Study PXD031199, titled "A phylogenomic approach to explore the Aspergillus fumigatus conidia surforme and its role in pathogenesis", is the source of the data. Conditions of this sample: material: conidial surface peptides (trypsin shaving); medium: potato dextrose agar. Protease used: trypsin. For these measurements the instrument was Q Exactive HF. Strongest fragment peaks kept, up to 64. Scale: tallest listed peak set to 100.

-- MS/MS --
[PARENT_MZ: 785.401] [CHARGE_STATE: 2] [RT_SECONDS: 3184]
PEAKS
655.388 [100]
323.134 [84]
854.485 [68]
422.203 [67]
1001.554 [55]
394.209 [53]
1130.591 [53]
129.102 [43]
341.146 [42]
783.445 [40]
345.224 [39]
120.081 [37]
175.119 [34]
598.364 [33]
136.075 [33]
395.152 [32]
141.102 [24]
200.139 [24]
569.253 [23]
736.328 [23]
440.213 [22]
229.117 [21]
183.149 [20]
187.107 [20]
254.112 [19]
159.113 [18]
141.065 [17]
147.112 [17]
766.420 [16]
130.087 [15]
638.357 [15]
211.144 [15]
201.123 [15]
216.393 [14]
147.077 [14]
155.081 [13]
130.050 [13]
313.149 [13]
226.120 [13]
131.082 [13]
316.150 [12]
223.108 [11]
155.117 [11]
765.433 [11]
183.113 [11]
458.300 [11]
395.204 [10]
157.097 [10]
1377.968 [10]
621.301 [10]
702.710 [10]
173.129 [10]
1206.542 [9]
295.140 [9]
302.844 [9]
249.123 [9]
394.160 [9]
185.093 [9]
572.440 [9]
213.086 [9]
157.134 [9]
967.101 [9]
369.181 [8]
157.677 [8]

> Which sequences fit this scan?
{"(pyro)-QAASVEFAQGPGVGLR": 0.99}

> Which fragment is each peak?
| m/z | ion |
|---|---|
| 175.119 | y1+ |
| 345.224 | y3+ |
| 598.364 | y6+ |
| 655.388 | y7+ |
| 783.445 | y8+ |
| 854.485 | y9+ |
| 1001.554 | y10+ |
| 1130.591 | y11+ |
| 254.112 | b3+ |
| 341.146 | b4+ |
| 440.213 | b5+ |
| 569.253 | b6+ |
| 638.357 | y7-NH3+ |
| 766.420 | y8-NH3+ |
| 323.134 | b4-H2O+ |
| 422.203 | b5-H2O+ |
| 155.081 | a2+ |
| 226.120 | a3+ |
| 313.149 | a4+ |
| 129.102 | int(GV-CO) |
| 157.097 | int(GV) |
| 159.113 | int(SV-CO) |
| 187.107 | int(SV) |
| 201.123 | int(VE-CO) |
| 229.117 | int(VE) |
| 316.150 | int(SVE) |
| 120.081 | imm F |

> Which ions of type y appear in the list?
y1, y3, y6, y7, y8, y9, y10 and y11.

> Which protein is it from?
Ubiquitin 3 binding protein But2 C-terminal domain-containing protein (AFUA_2G12680, Q4X0Q4, Aspergillus fumigatus), residues 165 to 180.

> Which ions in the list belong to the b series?
b3, b4, b5 and b6.

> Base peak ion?
m/z 655.388 is assigned as y7+, that is, the last 7 residues (GPGVGLR), charge 1+.